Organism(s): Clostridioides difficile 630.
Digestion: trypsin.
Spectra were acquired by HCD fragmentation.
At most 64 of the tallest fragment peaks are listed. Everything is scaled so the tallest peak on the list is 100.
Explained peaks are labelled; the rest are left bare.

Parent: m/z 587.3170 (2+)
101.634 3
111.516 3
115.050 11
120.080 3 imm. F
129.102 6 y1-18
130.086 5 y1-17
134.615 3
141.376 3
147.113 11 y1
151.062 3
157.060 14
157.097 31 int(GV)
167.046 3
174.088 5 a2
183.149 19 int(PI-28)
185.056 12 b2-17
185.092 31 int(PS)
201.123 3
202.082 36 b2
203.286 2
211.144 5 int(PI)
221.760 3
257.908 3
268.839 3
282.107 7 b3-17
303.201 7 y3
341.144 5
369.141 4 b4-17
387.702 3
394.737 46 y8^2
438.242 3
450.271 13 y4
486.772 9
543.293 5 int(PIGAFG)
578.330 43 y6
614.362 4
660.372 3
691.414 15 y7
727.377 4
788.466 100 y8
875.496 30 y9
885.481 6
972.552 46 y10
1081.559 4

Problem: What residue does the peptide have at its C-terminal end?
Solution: The residue is lysine (K).

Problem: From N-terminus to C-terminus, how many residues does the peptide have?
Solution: 12 residues.

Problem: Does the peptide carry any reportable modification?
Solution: Modifications to report: none.

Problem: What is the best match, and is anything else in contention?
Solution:
* SNPSPIGAFGVK: 0.99

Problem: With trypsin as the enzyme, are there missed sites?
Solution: Zero.